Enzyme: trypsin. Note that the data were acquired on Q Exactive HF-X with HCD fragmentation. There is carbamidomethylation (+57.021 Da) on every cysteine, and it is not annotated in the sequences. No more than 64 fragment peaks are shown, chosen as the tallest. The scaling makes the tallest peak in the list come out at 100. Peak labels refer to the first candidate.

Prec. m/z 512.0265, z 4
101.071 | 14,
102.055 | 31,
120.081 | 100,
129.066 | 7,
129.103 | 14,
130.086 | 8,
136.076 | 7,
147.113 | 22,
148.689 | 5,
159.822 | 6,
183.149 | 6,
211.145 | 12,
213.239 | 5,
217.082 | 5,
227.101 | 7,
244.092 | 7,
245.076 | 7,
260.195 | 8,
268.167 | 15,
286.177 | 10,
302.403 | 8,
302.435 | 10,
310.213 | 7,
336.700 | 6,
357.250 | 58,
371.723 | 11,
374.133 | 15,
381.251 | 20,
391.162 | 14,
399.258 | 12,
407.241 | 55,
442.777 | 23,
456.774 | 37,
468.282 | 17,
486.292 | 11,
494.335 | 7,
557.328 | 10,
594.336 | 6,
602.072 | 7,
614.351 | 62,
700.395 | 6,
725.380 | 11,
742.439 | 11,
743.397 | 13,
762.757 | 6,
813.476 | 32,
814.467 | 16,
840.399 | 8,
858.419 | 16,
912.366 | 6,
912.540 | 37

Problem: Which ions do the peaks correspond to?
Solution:
- y1 +K, 147.113
- y2 +L, 260.195
- y3 +P, 357.250
- y4 +E, 486.292
- y5 +A, 557.328
- y6 +G, 614.351
- y7 +E, 743.397
- y8 +D, 858.419
- b7, 742.439
- b7(2+), 371.723
- b8 +A, 813.476
- b8(2+), 407.241
- b9 +V, 912.540
- b9(2+), 456.774
- b11(2+) +FQ, 594.336
- y1-H2O, 129.103
- y1-NH3, 130.086
- y4-H2O, 468.282
- y7-H2O, 725.380
- y8-H2O, 840.399
- GA internal, 129.066
- PL-CO internal, 183.149
- PL internal, 211.145
- DE-CO internal, 217.082
- EP internal, 227.101
- QD internal, 244.092
- DE internal, 245.076
- FQD internal, 391.162
- Imm-Q, 101.071
- Imm-E, 102.055
- Imm-F, 120.081

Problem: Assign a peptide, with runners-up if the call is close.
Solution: IALHHGLAVFQDEGAEPLK [confident]

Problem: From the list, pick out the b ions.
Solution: b7, b8, b9 and b11.

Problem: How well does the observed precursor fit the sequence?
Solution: Calculation gives m/z 512.0258, hence an error of +1.3 ppm.